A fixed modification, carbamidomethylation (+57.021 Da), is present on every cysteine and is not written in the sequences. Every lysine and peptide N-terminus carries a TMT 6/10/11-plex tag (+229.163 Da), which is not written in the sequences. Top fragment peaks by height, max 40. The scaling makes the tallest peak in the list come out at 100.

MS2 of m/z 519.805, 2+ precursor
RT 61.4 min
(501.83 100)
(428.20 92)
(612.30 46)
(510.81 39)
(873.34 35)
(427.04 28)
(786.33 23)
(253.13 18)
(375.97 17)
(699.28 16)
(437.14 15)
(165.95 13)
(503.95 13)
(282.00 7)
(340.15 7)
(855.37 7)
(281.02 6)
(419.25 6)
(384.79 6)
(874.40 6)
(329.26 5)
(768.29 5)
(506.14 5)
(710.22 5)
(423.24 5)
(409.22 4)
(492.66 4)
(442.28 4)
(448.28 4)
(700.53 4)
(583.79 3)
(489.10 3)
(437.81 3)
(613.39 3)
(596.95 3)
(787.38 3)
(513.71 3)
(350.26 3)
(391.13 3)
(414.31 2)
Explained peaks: 165.95 is y1+; 253.13 is y2+; 329.26 is b1+; 340.15 is y3+; 414.31 is a2+; 427.04 is y4+; 442.28 is b2+; 510.81 is precursor-H2O++; 612.30 is b4+; 613.39 is b4+ M+1; 699.28 is b5+; 710.22 is y7+; 768.29 is b6-H2O+; 786.33 is b6+; 787.38 is b6+ M+1; 855.37 is b7-H2O+; 873.34 is b7+; 874.40 is b7+ M+1
Assignment: VLGLSSSF
Match probability: 99%
Modified residues: only the fixed ones
Chemical formula: C45[13C]4H80N9[15N]O14
Theoretical neutral mass: 1037.5960 Da
Backbone bonds with an ion: 6 of 7
Peptide ends: one end was not made by the enzyme
Order taken from the database: G3-L4

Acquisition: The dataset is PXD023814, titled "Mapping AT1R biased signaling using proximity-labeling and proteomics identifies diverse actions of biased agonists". The biological material was derived from Homo sapiens. The study maps proteins near the angiotensin II type 1 receptor (AT1R) after stimulation with six ligands of different bias (full agonist, partial agonist, G protein-biased and beta-arrestin-biased agonists) at 90 s, 10 min and 60 min, using APEX peroxidase proximity labeling in receptor-overexpressing cells. Biotinylated proteins were enriched and quantified by multiplexed TMT proteomics, with four independent experiments per time point. Digestion protease: trypsin. Frag. method: CID. Low-resolution MS/MS; allow 0.5 m/z on fragment masses.